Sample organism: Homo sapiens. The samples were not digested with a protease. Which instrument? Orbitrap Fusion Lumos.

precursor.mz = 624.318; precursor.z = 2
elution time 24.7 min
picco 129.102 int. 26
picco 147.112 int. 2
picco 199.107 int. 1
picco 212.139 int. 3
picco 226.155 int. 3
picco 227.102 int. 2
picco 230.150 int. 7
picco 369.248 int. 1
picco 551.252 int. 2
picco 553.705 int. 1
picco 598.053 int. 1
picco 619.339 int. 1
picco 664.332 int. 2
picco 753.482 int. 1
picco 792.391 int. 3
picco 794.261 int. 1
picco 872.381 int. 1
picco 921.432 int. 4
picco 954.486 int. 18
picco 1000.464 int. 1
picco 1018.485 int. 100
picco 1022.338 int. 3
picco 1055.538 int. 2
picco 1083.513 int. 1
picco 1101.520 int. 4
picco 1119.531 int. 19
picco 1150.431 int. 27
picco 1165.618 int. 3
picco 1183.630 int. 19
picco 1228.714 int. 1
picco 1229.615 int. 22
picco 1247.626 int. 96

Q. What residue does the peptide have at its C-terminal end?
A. Lysine (K)

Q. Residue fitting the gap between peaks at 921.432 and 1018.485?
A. The spacing comes out at 97.053. That corresponds to proline (P), residue mass 97.053.

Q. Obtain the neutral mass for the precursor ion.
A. It is 1246.621 Da, since (m/z − 1.00728) × 2 gives that value.

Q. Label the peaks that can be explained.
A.
- 129.102: y1-H2O
- 147.112: y1
- 199.107: internal-TP
- 212.139: b2-H2O
- 227.102: internal-PE
- 230.150: b2
- 551.252: y4
- 664.332: y5
- 792.391: y6
- 921.432: y7
- 954.486: y8-CH4SO
- 1018.485: y8
- 1055.538: y9-CH4SO
- 1083.513: b9-H2O
- 1101.520: b9
- 1119.531: y9
- 1247.626: parent

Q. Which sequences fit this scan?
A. KTPEQIM[Oxidation]QEK (near certain)